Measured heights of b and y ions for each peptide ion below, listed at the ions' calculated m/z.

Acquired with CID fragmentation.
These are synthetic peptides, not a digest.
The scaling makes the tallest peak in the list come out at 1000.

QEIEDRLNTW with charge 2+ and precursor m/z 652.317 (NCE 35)
550.273 (1000) <b(9)++>
306.145 (750) <y(2)+>
933.442 (625) <y(7)+>
1046.526 (625) <y(8)+>
804.400 (500) <y(6)+>
998.490 (500) <b(8)+>
689.373 (375) <y(5)+>
205.097 (250) <y(1)+>
258.108 (250) <b(2)+>
371.193 (250) <b(3)+>
402.704 (250) <y(6)++>
884.447 (250) <b(7)+>
1099.538 (250) <b(9)+>
420.188 (125) <y(3)+>
523.767 (125) <y(8)++>
533.272 (125) <y(4)+>

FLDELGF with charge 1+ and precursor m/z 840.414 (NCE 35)
618.313 (1000) <b(5)+>
675.335 (560) <b(6)+>
505.229 (430) <b(4)+>
376.187 (250) <b(3)+>
580.261 (80) <y(5)+>
465.234 (50) <y(4)+>
693.345 (50) <y(6)+>
336.192 (30) <y(3)+>
261.160 (20) <b(2)+>

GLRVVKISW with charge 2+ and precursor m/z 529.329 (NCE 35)
766.530 (1000) <b(7)+>
292.129 (970) <y(2)+>
653.446 (680) <b(6)+>
205.097 (600) <y(1)+>
427.285 (580) <b(8)++>
383.769 (330) <b(7)++>
853.562 (230) <b(8)+>
426.282 (200) <b(4)+>
500.819 (180) <y(8)++>
327.214 (150) <b(3)+>
405.213 (150) <y(3)+>
731.445 (70) <y(6)+>
632.377 (60) <y(5)+>
171.113 (40) <b(2)+>
444.277 (20) <y(7)++>
525.351 (20) <b(5)+>
213.645 (10) <b(4)++>
366.226 (10) <y(6)++>

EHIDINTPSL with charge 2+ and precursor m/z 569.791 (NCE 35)
823.394 (1000) <b(7)+>
316.187 (860) <y(3)+>
417.234 (230) <y(4)+>
722.347 (230) <b(6)+>
608.304 (170) <b(5)+>
495.220 (160) <b(4)+>
504.243 (150) <b(9)++>
531.277 (100) <y(5)+>
505.269 (70) <y(9)++>
1007.479 (60) <b(9)+>
219.134 (50) <y(2)+>
380.193 (30) <b(3)+>
267.109 (20) <b(2)+>
412.201 (20) <b(7)++>
460.727 (20) <b(8)++>
644.361 (20) <y(6)+>
759.388 (20) <y(7)+>